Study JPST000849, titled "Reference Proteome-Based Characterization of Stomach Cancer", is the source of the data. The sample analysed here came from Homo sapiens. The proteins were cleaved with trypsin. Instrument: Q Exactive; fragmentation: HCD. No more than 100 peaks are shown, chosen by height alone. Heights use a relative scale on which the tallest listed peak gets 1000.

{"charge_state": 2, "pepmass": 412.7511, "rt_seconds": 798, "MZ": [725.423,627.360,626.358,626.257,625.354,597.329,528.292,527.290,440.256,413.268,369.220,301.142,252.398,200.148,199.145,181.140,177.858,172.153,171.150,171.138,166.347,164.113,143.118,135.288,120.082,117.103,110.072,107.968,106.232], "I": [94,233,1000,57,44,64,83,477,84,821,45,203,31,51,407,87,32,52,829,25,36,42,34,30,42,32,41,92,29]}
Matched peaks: y1-NH3 = 164.113, a2 = 171.150, a2 M+1 = 172.153, y1 = 181.140, b2 = 199.145, b2 M+1 = 200.148, y3 = 369.220, y4 = 440.256, y5 = 527.290, y5 M+1 = 528.292, y6 = 626.358, y6 M+1 = 627.360, y7 = 725.423
Peptide candidates: {"VVVSASTR(+6)": "99%"}
PTMs: a heavy SILAC label on R8; Molecular formula: C28[13C]6H63N11O12; Theoretical neutral mass: 823.4859 Da; Backbone bonds with an ion: 6 of 7; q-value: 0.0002; Source protein: Large ribosomal subunit protein uL18m (MRPL18, Q9H0U6); Residues: 101-108; Organism: Homo sapiens; Residues the ladder does not order: S6-T7